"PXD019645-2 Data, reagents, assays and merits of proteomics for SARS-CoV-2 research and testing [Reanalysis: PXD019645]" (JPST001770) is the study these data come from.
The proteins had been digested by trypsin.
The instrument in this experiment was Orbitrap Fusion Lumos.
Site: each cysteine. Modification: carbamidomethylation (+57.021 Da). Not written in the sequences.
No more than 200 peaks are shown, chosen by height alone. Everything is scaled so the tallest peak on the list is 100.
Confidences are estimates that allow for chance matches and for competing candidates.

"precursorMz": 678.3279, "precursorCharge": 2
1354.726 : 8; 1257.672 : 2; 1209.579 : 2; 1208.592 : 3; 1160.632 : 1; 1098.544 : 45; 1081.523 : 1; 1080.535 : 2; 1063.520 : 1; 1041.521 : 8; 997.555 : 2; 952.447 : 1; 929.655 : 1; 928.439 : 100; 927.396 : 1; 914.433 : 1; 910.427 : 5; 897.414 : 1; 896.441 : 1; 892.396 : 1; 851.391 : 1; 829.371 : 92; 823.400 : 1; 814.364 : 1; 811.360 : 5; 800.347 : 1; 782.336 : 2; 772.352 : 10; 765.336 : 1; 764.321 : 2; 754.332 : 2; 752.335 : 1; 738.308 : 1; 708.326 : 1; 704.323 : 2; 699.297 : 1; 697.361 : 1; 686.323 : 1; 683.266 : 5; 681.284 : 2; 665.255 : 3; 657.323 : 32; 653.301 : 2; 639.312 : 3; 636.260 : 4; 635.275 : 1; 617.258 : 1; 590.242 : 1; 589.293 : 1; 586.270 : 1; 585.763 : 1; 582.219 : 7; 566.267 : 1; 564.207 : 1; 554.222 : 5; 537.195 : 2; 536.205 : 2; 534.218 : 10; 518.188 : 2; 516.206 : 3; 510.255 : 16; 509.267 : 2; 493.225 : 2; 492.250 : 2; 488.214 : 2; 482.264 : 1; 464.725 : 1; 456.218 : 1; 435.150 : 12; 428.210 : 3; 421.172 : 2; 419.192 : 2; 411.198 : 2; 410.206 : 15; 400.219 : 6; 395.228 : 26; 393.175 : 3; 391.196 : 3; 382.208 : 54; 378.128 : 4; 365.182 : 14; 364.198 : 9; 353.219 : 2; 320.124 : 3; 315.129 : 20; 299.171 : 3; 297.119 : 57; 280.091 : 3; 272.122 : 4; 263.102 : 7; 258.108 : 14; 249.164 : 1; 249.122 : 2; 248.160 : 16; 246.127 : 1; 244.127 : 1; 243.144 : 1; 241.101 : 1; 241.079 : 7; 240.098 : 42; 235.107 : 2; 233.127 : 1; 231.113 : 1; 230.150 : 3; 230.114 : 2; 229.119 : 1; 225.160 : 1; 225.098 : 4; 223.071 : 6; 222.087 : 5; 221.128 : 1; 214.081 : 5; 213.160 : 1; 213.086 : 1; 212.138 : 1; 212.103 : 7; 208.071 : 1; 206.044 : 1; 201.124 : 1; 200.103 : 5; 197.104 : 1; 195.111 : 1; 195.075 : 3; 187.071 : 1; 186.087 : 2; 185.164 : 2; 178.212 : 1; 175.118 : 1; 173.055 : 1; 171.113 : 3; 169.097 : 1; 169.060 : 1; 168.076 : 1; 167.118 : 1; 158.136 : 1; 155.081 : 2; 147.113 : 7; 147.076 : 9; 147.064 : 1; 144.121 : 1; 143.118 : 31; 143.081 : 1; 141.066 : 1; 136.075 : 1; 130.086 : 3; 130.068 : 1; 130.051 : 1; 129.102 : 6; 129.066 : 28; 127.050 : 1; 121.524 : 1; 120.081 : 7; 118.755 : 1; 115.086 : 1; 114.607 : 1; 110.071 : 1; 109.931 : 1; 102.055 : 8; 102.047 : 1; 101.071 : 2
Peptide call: EQGIVGDFDFTK, very strong, 99%
Mods: none | Elemental formula: C61H90N14O21 | Calculated mass: 1354.6405 Da | Bond coverage: 10 of 11 | Observed mass: 1354.641 Da | Stretches of unproven order: E1-Q2
Interpreted peaks: 928.439 y8 | 829.371 y7 | 297.119 b3-H2O | 1098.544 y10 | 240.098 b2-H2O | 657.323 y5 | 143.118 int GI-CO | 395.228 y3 | 315.129 b3 | 248.160 y2 | 510.255 y4 | 410.206 b4-H2O | 258.108 b2 | 435.150 int GDFD | 772.352 y6 | 102.055 a1 | 1041.521 y9 | 120.081 imm F | 147.113 y1 | 263.102 int DF | 241.079 b2-NH3 | 400.219 a4 | 129.102 y1-H2O | 811.360 y7-H2O | 910.427 y8-H2O | 272.122 int VGD | 378.128 int DFD | 1208.592 y11-H2O | 230.150 y2-H2O | 320.124 int GDF | 299.171 int QGI | 428.210 b4 | 130.086 y1-NH3 | 639.312 y5-H2O | 171.113 int GI | 101.071 imm Q | 249.122 int FT | 419.192 int VGDF | 230.114 a2 | 235.107 int DF-CO | 186.087 int QG | 1209.579 y11-NH3 | 509.267 b5-H2O | 185.164 int IV-CO | 493.225 y4-NH3 | 1080.535 y10-H2O | 1081.523 y10-NH3 | 241.101 b2-H2O isotope | 464.725 y8^2+ | 144.121 int GI-CO isotope | 173.055 int GD | 213.160 int IV | 249.164 y2 isotope | 231.113 int FT-H2O | 221.128 int FT-CO